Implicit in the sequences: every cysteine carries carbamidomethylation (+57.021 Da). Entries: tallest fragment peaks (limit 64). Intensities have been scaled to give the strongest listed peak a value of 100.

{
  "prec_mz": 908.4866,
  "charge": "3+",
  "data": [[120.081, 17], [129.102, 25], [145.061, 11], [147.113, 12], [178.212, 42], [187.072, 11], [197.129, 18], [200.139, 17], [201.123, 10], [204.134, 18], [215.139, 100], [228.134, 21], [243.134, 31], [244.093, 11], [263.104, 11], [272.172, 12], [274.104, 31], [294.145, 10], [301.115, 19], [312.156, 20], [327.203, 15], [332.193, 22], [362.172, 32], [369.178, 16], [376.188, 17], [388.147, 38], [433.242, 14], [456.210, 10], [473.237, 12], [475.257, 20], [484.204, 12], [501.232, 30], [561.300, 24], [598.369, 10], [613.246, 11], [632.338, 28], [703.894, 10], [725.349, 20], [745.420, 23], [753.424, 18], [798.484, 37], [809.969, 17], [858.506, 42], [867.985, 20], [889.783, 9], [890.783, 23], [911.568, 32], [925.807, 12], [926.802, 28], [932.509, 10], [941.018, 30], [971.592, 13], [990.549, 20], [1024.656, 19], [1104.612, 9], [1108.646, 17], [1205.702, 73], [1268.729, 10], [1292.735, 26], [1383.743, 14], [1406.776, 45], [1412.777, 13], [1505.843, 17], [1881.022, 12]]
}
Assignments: {"147.113": "y1 +K", "204.134": "y2 +G", "332.193": "y4 +GA", "433.242": "y5 +T", "561.300": "y7 +GA", "632.338": "y8 +A", "745.420": "y9 +I", "858.506": "y10 +L", "971.592": "y11 +L", "1108.646": "y12 +H", "1205.702": "y13 +P", "1292.735": "y14 +S", "1406.776": "y15 +N", "703.894": "y15^2", "1505.843": "y16 +V", "753.424": "y16^2", "809.969": "y17^2 +L", "1881.022": "y19 +FD", "941.018": "y19^2", "990.549": "y20^2 +V", "243.134": "b2 +EI", "129.102": "y1-H2O", "932.509": "y19-NH3^2", "312.156": "b3-H2O", "369.178": "b4-H2O", "613.246": "b6-NH3", "725.349": "b7-H2O", "215.139": "a2", "145.061": "int SG", "187.072": "int GE", "200.139": "int NI-CO", "201.123": "int IS", "228.134": "int NI", "244.093": "int EN", "263.104": "int FD", "274.104": "int SGE", "301.115": "int GEN", "327.203": "int NIV", "362.172": "int VFD", "376.188": "int FDL", "388.147": "int SGEN", "475.257": "int IVFD", "120.081": "imm. F"}
Top candidate: EISGENIVFDLVNSPHLLIAGATGAGK selected as M+1
Match confidence: probable
Elemental formula: C121H196N32O39
Intensity explained: 72%
Observed mass: 2722.438 Da (M+1 peak)
Order not fixed by the main ion series: E1-I2, S3-I7, F9-D10, G21-A22, G24-A25

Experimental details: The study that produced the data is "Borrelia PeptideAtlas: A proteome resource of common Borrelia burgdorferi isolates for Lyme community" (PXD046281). Derived from Borreliella burgdorferi. Recorded for this sample: run type: fraction series; strain: B31-5A4; extract: total proteome, high pH reversed-phase fractionation; fraction: fraction 10.